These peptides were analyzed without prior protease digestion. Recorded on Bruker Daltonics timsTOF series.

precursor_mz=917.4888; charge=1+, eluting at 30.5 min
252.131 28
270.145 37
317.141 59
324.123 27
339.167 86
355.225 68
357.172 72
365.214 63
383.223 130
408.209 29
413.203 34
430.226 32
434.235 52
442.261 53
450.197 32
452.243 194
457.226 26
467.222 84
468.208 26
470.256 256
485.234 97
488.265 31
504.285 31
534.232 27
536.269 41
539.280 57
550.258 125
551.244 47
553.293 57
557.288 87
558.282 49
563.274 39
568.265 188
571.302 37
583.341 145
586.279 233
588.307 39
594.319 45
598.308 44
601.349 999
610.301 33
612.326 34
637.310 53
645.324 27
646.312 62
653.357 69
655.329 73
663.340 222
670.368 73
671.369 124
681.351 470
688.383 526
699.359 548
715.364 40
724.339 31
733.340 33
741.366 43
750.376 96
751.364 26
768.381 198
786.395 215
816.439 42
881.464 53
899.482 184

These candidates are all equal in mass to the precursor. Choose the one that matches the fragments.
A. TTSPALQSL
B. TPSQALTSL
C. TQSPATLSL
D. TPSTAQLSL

TQSPATLSL, labeled C.

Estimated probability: 0.99
Fragment assignments:
601.349 → y(6)
699.359 → b(7)
688.383 → y(7)
681.351 → b(7)-H2O
470.256 → int(PATLS)
586.279 → b(6)
786.395 → b(8)
768.381 → b(8)-H2O
568.265 → b(6)-H2O
899.482 → parent-H2O
583.341 → y(6)-H2O
383.223 → int(PATL)
671.369 → a(7)
485.234 → b(5)
467.222 → b(5)-H2O
670.368 → y(7)-H2O
357.172 → int(SPAT)
317.141 → b(3)
558.282 → a(6)
816.439 → y(8)
270.145 → int(PAT)
252.131 → int(PAT-H2O)
468.208 → b(5)-NH3